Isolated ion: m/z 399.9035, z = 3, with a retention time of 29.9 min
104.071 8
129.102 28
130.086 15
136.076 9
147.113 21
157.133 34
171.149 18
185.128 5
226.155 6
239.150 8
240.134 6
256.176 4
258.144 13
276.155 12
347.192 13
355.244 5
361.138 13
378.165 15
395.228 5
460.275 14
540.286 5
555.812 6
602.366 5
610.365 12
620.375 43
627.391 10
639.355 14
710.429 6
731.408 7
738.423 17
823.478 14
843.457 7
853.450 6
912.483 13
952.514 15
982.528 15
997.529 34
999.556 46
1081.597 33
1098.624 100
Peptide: VVRPTGQLAEK
Reliability: confident, 99%
Chemical formula: C52H92N16O16 | Error: +0.8 ppm | Backbone bonds with an ion: 8 of 10 | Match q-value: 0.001 | Source protein: Zinc finger CCCH domain-containing protein 4 (ZC3H4, Q9UPT8) | Protein positions: 587-597 | Organism: Homo sapiens | Neutral mass: 1196.689 Da
Matched peaks: 147.113 [y1], 276.155 [y2], 347.192 [y3], 460.275 [y4], 843.457 [y8], 999.556 [y9], 1098.624 [y10], 355.244 [b3], 610.365 [b6], 738.423 [b7], 129.102 [y1-H2O], 130.086 [y1-NH3], 258.144 [y2-H2O], 982.528 [y9-NH3], 1081.597 [y10-NH3], 171.149 [a2], 710.429 [a7], 157.133 [internal LA-CO], 185.128 [internal LA], 256.176 [internal VR]

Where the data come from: Sample organism: Homo sapiens. The sample: strain: Jurkat; material: cells; health: T-cell acute lymphoblastic leukemia; treatment: lysis with Triton X-100; dose: 0.113% (w/v); detergent concentration: high relative to critical micelle concentration; extract: HLA class I immunoprecipitation (W6/32); fraction: pooled even fractions. Prep note: protease digestion skipped. The instrument in this experiment was Orbitrap Fusion Lumos.